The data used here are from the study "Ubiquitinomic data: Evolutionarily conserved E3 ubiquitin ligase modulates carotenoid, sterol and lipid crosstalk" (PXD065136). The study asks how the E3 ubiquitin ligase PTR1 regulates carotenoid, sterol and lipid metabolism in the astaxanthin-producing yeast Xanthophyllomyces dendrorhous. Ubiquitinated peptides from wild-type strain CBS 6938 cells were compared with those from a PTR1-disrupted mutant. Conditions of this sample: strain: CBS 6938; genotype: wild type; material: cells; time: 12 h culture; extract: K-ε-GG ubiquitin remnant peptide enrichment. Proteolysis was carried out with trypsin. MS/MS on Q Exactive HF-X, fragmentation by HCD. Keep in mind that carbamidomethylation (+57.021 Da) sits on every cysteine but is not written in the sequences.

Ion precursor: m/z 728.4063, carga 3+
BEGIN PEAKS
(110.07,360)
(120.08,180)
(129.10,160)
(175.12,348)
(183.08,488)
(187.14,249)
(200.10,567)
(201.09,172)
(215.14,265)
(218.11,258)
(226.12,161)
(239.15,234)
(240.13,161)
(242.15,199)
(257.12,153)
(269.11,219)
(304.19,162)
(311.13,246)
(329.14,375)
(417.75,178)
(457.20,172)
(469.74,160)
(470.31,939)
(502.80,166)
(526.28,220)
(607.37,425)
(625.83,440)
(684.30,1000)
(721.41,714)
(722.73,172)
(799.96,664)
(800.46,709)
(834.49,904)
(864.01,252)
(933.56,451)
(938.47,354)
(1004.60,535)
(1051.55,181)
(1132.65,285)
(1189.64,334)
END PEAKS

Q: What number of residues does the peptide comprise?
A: Peptide length = 20 residues.

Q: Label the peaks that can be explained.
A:
110.07,imm H
175.12,y1
183.08,b2-H2O
200.10,int AQ
201.09,b2
226.12,int PQ
242.15,int LQ
257.12,int QQ
304.19,y5++
311.13,b3-H2O
329.14,b3
417.75,y7++
457.20,b4
469.74,b9++
470.31,y4
502.80,y9++
526.28,b10++
607.37,y5
625.83,b12++
721.41,y6
722.73,precursor-NH3+++
799.96,y15++
800.46,y15++ isotope
834.49,y7
864.01,y16++
933.56,y8
938.47,b9
1004.60,y9
1051.55,b10
1132.65,y10

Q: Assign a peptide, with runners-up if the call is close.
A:
1. [Acetyl]-SAQQKPQAGLQAVLNHPVVR [99%]